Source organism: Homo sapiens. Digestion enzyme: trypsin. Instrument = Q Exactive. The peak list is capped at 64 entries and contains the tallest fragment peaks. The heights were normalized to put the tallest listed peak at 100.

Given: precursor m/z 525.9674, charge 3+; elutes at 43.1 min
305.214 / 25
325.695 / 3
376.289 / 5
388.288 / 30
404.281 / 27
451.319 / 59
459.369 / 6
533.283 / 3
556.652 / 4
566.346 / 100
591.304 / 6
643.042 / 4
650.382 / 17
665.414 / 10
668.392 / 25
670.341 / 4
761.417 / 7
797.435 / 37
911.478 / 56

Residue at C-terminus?
Lysine, K.

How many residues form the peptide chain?
Residue count: 8.

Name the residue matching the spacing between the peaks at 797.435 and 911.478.
The gap amounts to 114.043; the matching residue is asparagine (N) at residue mass 114.043.

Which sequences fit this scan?
  [+304.2071]-VYTENVDK[+304.2071] [confident]

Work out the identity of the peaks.
- intact tag, 305.214
- a_1, 376.289
- b_1, 404.281
- y_1, 451.319
- y_2, 566.346
- b_3-H2O, 650.382
- y_3, 665.414
- b_3, 668.392
- b_4, 797.435
- b_5, 911.478

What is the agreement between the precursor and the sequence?
The m/z calculates to 525.9673, so the error is +0.2 ppm.

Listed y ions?
y1, y2 and y3.

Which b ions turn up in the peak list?
b1, b3, b4 and b5.

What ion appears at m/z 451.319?
Peak at m/z 451.319, assigned y_1: the last residue (K), charge 1+.